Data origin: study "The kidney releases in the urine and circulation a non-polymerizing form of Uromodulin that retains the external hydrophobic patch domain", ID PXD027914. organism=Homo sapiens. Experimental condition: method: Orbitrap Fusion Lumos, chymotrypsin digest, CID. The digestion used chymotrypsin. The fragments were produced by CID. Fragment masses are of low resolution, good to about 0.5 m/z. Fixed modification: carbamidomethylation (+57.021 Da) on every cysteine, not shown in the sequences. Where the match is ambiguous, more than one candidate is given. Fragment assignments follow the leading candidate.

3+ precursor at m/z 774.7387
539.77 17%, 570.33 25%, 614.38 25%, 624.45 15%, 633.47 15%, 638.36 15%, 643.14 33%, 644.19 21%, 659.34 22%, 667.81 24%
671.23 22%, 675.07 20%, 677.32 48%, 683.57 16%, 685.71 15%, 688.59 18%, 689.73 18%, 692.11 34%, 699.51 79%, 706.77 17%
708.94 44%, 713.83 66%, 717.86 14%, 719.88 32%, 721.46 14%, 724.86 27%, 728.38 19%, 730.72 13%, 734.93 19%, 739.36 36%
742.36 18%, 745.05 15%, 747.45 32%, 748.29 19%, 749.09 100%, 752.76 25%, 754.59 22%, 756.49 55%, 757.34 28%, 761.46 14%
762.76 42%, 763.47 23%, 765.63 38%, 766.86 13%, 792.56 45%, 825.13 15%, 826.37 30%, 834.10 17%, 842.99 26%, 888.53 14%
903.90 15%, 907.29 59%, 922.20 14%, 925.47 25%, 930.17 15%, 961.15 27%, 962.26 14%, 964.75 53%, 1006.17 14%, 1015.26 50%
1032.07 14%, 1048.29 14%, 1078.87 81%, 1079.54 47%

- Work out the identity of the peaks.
  y_5 at 638.36; y_6 +T at 739.36; y_7 +S at 826.37; y_8 +V at 925.47; b_5 at 659.34; b_11++ at 614.38; b_12++ +G at 643.14; b_13++ +I at 699.51; b_14++ +V at 749.09; b_15++ +S at 792.56; b_16++ +T at 842.99; b_17++ +K at 907.29; b_18++ +D at 964.75; b_19++ +T at 1015.26; b_19+++ at 677.32; b_20++ +Q at 1078.87; b_20+++ at 719.88

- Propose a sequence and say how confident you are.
  LYRPEAPDTALGIVSTKDTQF - 99%

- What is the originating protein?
  Immunoglobulin superfamily member 8 (IGSF8, Q969P0), residues 66 to 86.

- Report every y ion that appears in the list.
  y5, y6, y7 and y8.

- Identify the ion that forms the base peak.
  The ion observed at m/z 749.09 is b_14++. It represents the first 14 residues (LYRPEAPDTALGIV), charge 2+.

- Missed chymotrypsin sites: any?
  3, after L1, Y2 and L11.